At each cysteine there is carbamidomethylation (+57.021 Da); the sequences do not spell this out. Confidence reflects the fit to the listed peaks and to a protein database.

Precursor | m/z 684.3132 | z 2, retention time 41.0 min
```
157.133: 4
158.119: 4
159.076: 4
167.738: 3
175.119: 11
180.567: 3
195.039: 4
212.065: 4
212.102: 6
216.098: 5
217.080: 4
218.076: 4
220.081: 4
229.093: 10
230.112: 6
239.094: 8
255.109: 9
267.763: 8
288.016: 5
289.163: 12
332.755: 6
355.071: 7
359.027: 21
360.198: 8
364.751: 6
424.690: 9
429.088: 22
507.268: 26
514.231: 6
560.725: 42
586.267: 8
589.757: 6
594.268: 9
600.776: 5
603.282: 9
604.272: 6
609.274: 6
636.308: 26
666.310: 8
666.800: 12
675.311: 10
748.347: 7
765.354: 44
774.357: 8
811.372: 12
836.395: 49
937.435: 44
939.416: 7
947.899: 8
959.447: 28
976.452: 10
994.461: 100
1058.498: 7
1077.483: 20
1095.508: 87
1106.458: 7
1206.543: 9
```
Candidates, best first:
  GSQTGTAEEFANR	confident, 99%
Modifications: none; Theoretical neutral mass: 1366.6113 Da; Precursor mass error: +0.4 ppm; Bond coverage: 10 of 12; Protein: NADPH--cytochrome P450 reductase (POR, P16435); Protein positions: 85-97; Species: Homo sapiens; Residues the ladder does not order: G1-Q3
Peak annotations:
y1+	175.12
y2+	289.16
y3+	360.20
y4+	507.27
y5+	636.31
y6+	765.35
y7+	836.40
y8+	937.44
y9+	994.46
y10+	1095.51
b7+	603.28
y9-H2O+	976.45
y10-H2O+	1077.48
y11-NH3+	1206.54
b3-H2O+	255.11
b6-H2O+	514.23
p-H2O++	675.31
int. TG	159.08
int. QT-H2O	212.10
int. SQ	216.10
int. QT	230.11

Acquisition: organism=Homo sapiens. Sample details: strain: NB4; material: cells; medium: RPMI-1640; method: label-free nanoLC-MS/MS, Q Exactive, Top10 HCD. Fragmentation | HCD.